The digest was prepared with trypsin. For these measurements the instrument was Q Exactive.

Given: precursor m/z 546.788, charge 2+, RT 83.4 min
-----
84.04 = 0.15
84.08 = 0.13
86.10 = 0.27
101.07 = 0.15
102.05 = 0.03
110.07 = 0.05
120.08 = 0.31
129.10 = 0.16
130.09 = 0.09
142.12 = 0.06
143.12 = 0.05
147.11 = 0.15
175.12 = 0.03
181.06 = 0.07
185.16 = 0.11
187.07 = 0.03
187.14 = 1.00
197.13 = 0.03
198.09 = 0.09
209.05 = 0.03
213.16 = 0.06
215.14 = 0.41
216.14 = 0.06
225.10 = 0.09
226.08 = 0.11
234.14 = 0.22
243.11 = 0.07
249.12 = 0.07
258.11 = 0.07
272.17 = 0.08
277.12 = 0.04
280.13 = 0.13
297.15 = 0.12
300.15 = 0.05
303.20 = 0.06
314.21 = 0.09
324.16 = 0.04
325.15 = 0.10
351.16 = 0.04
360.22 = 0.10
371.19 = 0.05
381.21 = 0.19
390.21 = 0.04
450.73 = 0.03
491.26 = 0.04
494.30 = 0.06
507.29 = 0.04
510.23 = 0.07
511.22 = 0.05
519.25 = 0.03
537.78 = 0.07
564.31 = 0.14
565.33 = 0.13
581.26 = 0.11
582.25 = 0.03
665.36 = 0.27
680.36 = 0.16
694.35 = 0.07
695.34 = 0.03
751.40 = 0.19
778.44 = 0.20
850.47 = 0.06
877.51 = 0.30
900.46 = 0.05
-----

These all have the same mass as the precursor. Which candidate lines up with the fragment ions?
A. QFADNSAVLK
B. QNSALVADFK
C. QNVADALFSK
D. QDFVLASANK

C = QNVADALFSK.

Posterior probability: 99%
Assigned peaks:
imm(Q-17)	84.04
imm(K-17)	84.08
imm(L/I)	86.10
a1	101.07
imm(F)	120.08
y1-18	129.10
y1-17	130.09
y1	147.11
y2-18	216.14
b2-18	225.10
b2-17	226.08
y2	234.14
b2	243.11
internal ADA	258.11
internal DAL	300.15
b3-18	324.16
b3-17	325.15
internal ADAL	371.19
y3	381.21
y4	494.30
b5-18	510.23
b5-17	511.22
prec-18^2	537.78
y5	565.33
b6-18	581.26
b6-17	582.25
y6	680.36
b7-18	694.35
y7	751.40
y8	850.47
Apparently also in the isolation window: TIVLTGFGGVK (2+, m/z 546.33): b2 215.14, y3 303.20, b3 314.21, y4 360.22, y5 507.29, y6 564.31, y7 665.36, y8 778.44, y9 877.51